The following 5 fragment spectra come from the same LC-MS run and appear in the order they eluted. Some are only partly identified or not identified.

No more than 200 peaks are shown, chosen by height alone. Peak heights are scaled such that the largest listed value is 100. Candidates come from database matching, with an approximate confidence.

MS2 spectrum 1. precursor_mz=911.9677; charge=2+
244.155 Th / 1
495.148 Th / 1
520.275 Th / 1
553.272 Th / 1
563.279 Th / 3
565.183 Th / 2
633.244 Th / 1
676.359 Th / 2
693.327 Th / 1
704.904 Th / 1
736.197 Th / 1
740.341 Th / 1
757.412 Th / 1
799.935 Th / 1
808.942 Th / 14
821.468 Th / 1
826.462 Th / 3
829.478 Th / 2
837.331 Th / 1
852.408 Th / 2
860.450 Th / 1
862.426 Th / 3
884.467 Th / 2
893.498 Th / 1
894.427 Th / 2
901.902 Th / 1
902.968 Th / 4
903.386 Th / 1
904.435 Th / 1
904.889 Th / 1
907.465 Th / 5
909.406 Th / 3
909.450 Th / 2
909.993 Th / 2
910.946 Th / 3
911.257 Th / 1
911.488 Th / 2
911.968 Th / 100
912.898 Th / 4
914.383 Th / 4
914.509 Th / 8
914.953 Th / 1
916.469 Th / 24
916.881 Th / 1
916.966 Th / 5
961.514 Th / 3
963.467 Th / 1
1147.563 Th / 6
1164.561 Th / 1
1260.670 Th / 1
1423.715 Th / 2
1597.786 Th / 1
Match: KPSSYIADTTTANAQVR
Posterior probability: 90%
Formula: C77H127N23O28
Error: -0.7 ppm
Explained intensity: 53%
Observed mass: 1821.921 Da
Marked peaks: 860.45 = y8, 961.51 = y9, 1147.56 = y11, 1260.67 = y12, 1423.72 = y13, 1597.79 = y15, 563.28 = b5, 676.36 = b6, 862.43 = b8, 963.47 = b9, 902.97 = precursor-H2O(2+), 911.97 = precursor(2+)

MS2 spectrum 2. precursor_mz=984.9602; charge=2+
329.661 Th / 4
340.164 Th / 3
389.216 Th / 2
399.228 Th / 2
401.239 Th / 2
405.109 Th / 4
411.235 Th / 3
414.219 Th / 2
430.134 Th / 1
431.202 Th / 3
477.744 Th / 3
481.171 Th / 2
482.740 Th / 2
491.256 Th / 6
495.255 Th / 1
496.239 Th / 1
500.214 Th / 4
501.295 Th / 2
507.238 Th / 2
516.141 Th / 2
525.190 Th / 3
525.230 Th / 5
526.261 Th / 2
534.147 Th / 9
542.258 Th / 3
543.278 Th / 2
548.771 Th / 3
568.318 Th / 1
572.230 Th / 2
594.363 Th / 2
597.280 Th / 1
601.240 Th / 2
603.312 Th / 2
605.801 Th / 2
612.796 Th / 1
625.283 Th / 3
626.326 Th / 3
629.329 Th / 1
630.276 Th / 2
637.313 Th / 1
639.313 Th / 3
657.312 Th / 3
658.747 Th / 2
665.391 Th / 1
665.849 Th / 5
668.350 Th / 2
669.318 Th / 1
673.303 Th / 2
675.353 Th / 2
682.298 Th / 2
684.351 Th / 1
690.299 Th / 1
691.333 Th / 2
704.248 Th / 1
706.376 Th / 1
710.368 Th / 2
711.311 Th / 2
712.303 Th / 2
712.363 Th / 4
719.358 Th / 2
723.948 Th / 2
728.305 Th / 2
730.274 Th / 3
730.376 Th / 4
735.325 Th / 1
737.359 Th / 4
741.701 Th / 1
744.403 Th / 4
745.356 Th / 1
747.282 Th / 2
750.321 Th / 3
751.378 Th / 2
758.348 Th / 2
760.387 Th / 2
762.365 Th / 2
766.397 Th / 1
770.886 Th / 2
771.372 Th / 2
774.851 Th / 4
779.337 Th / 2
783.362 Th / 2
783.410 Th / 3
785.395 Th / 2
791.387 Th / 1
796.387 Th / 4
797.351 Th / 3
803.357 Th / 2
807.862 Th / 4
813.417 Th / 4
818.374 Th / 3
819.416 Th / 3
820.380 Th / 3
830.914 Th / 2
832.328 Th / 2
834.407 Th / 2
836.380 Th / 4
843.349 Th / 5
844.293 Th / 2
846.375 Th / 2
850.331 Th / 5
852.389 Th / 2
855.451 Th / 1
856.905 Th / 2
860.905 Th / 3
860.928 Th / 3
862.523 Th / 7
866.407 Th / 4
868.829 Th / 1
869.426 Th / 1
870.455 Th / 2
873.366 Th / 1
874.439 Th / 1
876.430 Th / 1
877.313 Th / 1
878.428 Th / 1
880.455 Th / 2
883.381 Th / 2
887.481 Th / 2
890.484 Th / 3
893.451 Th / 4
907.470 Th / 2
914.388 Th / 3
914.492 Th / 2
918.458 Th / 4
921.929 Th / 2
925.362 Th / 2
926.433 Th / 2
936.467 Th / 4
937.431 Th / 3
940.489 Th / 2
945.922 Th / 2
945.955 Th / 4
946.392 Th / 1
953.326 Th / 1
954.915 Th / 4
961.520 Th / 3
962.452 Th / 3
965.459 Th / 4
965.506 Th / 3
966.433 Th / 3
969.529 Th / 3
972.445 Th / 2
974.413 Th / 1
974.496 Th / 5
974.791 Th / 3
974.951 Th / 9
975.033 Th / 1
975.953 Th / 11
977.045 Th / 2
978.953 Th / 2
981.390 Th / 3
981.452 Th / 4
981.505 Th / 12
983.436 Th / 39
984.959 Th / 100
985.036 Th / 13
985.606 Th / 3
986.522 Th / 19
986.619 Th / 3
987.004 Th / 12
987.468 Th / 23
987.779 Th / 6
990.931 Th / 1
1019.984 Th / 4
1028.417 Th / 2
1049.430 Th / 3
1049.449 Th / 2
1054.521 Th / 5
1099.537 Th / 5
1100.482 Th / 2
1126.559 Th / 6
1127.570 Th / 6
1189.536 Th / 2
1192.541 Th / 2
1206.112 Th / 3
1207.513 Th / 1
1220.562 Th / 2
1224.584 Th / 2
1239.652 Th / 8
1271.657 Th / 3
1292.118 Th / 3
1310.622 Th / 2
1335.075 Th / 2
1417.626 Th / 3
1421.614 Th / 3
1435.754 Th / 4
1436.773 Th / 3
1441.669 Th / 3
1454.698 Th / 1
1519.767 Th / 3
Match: C(+57.02)EDEPVLANQFSAFVSR
Posterior probability: 90%
Formula: C85H129N23O29S
Error: +0.6 ppm
Explained intensity: 25%
Observed mass: 1967.906 Da
Marked peaks: 813.42 = y7, 1126.56 = y10, 1239.65 = y11, 1435.75 = y13, 405.11 = b3, 534.15 = b4, 730.27 = b6, 843.35 = b7, 914.39 = b8, 1028.42 = b9, 491.26 = y4-NH3, 796.39 = y7-NH3, 516.14 = b4-H2O, 975.95 = precursor-H2O(2+), 984.96 = precursor(2+), 1127.57 = y10 isotope

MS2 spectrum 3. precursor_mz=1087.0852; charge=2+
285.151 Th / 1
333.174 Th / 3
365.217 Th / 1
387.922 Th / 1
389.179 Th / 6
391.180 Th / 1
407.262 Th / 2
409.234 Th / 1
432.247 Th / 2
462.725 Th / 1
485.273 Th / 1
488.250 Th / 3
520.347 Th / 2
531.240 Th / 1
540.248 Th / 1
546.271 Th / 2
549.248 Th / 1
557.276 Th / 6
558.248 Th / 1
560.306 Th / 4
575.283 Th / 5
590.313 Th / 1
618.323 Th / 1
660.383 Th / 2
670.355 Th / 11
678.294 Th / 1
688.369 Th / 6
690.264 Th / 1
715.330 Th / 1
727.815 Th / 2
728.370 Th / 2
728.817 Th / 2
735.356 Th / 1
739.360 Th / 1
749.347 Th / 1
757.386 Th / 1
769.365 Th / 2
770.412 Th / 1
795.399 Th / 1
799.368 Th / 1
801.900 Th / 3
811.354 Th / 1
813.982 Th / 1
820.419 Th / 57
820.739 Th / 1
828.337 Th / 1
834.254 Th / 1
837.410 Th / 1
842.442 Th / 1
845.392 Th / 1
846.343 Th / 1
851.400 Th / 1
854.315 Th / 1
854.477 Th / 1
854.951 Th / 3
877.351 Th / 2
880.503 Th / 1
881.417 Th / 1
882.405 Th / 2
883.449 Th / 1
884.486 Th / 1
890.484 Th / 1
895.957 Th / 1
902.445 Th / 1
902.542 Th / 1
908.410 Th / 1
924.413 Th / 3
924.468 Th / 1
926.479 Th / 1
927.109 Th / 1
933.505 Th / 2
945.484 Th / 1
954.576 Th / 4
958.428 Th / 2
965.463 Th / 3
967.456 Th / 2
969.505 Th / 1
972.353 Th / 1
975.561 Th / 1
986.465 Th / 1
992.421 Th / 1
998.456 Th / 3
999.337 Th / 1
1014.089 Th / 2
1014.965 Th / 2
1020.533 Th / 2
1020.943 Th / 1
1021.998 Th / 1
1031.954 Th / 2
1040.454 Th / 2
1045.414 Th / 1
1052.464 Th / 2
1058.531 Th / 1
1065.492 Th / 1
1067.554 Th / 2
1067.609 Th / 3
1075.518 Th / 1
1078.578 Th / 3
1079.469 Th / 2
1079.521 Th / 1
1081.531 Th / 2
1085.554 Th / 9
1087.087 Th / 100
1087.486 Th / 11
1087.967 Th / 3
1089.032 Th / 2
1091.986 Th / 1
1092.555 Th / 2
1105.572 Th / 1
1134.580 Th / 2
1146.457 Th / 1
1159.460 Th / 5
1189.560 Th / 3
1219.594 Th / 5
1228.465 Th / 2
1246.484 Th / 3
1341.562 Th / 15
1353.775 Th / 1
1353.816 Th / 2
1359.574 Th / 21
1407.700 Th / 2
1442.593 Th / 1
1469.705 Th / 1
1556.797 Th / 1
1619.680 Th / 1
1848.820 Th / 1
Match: LGVLFSSSQNADPHSLLFIK
Posterior probability: 60%
Competing matches: something else, 40%
Observed mass: 2172.156 Da
Marked peaks: 407.26 = y3, 520.35 = y4, 954.58 = y8, 1556.80 = y14, 895.96 = y16(2+), 1219.59 = b12, 1078.58 = precursor-NH3(2+), 1087.09 = precursor(2+)

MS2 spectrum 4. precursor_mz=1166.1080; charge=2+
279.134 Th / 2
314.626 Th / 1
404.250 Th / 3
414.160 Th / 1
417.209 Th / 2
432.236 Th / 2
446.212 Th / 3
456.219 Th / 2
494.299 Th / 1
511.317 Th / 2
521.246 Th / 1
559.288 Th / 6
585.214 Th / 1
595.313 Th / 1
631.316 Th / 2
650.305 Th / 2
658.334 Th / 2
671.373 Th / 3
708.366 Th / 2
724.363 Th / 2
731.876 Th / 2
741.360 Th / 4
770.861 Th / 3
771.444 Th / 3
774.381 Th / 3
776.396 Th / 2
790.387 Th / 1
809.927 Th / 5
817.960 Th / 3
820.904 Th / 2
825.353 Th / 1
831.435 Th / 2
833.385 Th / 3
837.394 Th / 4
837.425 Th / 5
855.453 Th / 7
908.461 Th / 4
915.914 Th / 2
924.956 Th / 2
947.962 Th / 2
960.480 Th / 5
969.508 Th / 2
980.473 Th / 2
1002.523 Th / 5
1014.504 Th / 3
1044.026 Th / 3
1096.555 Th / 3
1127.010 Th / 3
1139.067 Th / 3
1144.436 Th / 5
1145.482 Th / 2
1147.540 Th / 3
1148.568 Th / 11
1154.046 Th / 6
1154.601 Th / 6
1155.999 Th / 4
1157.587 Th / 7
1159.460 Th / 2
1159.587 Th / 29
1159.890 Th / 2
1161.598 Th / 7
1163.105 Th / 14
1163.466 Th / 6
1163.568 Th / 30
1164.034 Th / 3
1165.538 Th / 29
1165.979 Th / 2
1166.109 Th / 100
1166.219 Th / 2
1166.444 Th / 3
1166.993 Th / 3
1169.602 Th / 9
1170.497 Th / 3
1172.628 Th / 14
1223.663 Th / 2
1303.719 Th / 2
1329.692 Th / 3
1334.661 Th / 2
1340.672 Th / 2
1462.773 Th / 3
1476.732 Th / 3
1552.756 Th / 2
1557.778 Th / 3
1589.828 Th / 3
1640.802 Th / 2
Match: VQELTGNIFGLPTDEIEASAVK
Posterior probability: 60%
Competing matches: something else, 40%
Observed mass: 2330.201 Da
Marked peaks: 404.25 = y4, 1159.59 = y11, 1329.69 = y13, 1476.73 = y14, 1589.83 = y15, 855.45 = b8, 1002.52 = b9, 1172.63 = b11, 1044.03 = y20-NH3(2+), 724.36 = b7-H2O, 1154.60 = b11-H2O, 1157.59 = precursor-NH3(2+), 1166.11 = precursor(2+)

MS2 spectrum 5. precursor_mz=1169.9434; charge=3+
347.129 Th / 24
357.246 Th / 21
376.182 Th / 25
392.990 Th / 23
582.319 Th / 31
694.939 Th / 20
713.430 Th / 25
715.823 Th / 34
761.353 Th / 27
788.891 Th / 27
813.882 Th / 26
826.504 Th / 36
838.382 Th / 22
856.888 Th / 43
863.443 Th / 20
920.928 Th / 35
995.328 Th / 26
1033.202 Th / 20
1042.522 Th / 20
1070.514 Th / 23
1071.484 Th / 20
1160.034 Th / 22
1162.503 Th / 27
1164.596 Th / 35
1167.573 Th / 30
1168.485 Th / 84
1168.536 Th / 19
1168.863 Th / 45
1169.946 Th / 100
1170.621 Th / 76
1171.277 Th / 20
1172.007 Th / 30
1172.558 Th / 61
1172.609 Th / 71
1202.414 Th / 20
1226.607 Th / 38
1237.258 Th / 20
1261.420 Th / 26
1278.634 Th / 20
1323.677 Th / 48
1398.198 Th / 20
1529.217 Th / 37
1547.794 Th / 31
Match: TVSQALLIMVSILQLGQSPVSPHPIDNDSYER
Posterior probability: 60%
Competing matches: something else, 40%
Observed mass: 3506.808 Da
Marked peaks: 856.89 = y15(2+), 920.93 = y16(2+), 1226.61 = y22(2+), 1398.20 = y25(2+), 713.43 = b7, 826.50 = b8, 582.32 = b6-H2O, 1169.95 = precursor(3+)

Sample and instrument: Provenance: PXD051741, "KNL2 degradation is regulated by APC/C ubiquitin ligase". Source organism: Arabidopsis thaliana. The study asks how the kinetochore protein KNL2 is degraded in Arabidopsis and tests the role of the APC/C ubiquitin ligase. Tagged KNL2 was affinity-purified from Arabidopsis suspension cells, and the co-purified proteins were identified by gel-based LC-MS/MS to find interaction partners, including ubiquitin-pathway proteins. Recorded for this sample: extract: IgG bead affinity purification, in-gel tryptic digest. Protein digestion was performed with trypsin. The mass spectrometer used for acquisition was maXis.